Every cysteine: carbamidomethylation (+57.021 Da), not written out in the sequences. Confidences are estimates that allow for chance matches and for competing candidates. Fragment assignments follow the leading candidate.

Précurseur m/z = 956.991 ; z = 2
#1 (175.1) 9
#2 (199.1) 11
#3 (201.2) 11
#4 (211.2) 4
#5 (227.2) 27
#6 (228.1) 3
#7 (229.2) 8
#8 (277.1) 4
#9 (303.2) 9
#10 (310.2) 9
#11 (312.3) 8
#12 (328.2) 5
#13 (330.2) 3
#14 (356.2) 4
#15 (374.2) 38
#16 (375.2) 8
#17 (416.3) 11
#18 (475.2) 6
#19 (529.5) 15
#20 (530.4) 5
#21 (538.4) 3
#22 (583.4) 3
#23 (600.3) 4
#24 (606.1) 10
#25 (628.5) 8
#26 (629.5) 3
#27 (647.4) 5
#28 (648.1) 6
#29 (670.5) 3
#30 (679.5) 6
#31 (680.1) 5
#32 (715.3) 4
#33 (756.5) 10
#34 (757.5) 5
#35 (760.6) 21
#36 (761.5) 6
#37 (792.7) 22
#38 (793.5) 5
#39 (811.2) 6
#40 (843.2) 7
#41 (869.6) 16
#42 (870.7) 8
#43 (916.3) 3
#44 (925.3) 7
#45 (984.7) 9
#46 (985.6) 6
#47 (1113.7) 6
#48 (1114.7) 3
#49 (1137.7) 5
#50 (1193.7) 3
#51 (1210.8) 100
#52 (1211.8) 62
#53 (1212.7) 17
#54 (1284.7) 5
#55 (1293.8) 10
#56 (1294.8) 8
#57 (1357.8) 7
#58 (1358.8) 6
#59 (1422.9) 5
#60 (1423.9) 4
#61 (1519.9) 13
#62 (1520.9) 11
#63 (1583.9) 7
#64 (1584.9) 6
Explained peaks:
175.1,y1 +R
303.2,y2 +Q
416.3,y3 +L
529.5,y4 +L
628.5,y5 +V
756.5,y6 +Q
869.6,y7 +L
984.7,y8 +D
1113.7,y9 +E
1210.8,y10 +P
606.1,y10^2
1357.8,y11 +M(+15.99)
679.5,y11^2
1583.9,y13 +PE
792.7,y13^2
843.2,y14^2 +T
229.2,b2 +EV
330.2,b3 +T
1193.7,y10-17
211.2,b2-18
312.3,b3-18
538.4,b5-18
201.2,a2
530.4,y4 M+1
629.5,y5 M+1
757.5,y6 M+1
870.7,y7 M+1
985.6,y8 M+1
1114.7,y9 M+1
1211.8,y10 M+1
1358.8,y11 M+1
1584.9,y13 M+1
Top hit: EVTPEM(+15.99)PEDLQVLLQR
P(correct): 99%
Next best: none found
Formula: C82H137N21O29S
Explained intensity: 60%
Bonds covered: 13 of 15
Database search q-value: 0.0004
Protein: RNA-editing substrate-binding complex 8 protein HEAT repeats domain-containing protein (Tb10.6k15.0150, Q389W4)
Species: Trypanosoma brucei
Observed mass: 1911.967 Da

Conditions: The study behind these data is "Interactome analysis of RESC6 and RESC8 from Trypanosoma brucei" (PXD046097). The sample is from Trypanosoma brucei. Experimental condition: strain: procyclic form 29-13; material: mitochondrial extract; extract: streptavidin pulldown of biotinylated proteins; genotype: RESC8-TurboID, RESC14 RNAi. Enzyme: trypsin. The instrument in this experiment was Orbitrap Fusion Lumos; ions were fragmented by HCD. Low-resolution MS/MS; allow 0.5 m/z on fragment masses.